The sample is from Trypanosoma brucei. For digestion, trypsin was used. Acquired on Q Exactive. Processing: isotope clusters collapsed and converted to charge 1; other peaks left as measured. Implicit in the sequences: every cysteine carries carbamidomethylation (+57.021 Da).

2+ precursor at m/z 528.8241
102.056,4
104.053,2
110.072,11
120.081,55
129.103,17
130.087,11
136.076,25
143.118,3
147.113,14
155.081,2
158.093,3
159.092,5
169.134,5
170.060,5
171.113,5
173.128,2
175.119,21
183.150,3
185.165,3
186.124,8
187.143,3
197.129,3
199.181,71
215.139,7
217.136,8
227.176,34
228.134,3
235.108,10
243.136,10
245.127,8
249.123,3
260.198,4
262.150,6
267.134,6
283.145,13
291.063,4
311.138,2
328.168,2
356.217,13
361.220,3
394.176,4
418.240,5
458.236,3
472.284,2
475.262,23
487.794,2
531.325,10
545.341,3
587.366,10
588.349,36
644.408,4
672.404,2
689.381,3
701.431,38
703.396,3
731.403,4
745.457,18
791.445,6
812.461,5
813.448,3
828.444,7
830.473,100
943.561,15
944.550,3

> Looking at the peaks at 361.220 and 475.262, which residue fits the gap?
The gap amounts to 114.042; the matching residue is asparagine (N) at residue mass 114.043.

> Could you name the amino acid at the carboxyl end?
R = arginine.

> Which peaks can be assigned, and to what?
m/z 830.473: y7
m/z 199.181: a2
m/z 701.431: y6
m/z 588.349: y5
m/z 227.176: b2
m/z 475.262: y4
m/z 175.119: y1
m/z 943.561: y8
m/z 356.217: b3
m/z 243.136: internal LE
m/z 245.127: y2-NH3
m/z 215.139: internal LE-CO
m/z 262.150: y2
m/z 812.461: y7-H2O
m/z 102.056: E immonium
m/z 228.134: internal LN
m/z 361.220: y3
m/z 813.448: y7-NH3
m/z 458.236: y4-NH3
m/z 158.093: y1-NH3
m/z 472.284: y8²⁺

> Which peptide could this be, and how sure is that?
LLELLNVSR (high)